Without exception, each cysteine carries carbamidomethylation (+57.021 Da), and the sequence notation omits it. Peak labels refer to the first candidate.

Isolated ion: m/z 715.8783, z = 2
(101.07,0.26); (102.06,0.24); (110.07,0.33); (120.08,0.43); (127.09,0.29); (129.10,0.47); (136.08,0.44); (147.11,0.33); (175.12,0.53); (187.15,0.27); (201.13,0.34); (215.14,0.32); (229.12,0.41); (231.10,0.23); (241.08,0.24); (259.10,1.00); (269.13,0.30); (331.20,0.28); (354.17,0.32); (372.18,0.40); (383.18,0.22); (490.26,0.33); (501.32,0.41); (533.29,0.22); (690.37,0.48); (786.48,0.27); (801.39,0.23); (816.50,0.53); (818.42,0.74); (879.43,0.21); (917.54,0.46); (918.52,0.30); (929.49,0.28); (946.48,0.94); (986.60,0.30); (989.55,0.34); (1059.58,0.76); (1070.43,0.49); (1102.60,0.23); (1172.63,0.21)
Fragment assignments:
- y1 +R, 175.12
- y3 +WE, 490.26
- y5 +SL, 690.37
- y6 +Q, 818.42
- y7 +Q, 946.48
- y8 +L, 1059.58
- b2 +EE, 259.10
- b3 +I, 372.18
- y6-NH3, 801.39
- b2-H2O, 241.08
- b3-H2O, 354.17
- a1, 102.06
- a2, 231.10
- internal SL, 201.13
- Imm-Q, 101.07
Hits:
* EEILQQSLWER (confidence 99%)
Error: +15.3 ppm
Backbone bonds with an ion: 7 of 10
Protein: Dynamin-like GTPase OPA1, mitochondrial (OPA1, O60313)
Residues: 617-627
Protein's organism: Homo sapiens
Measured neutral mass: 1429.742 Da
Peptide ends: one end was not made by the enzyme

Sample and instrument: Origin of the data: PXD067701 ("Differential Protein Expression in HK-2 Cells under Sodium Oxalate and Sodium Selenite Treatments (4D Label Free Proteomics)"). The sample under study is from Homo sapiens. Experimental condition: strain: HK-2; material: cells; treatment: sodium oxalate. Proteins were proteolysed with trypsin. These are HCD spectra acquired on Q Exactive.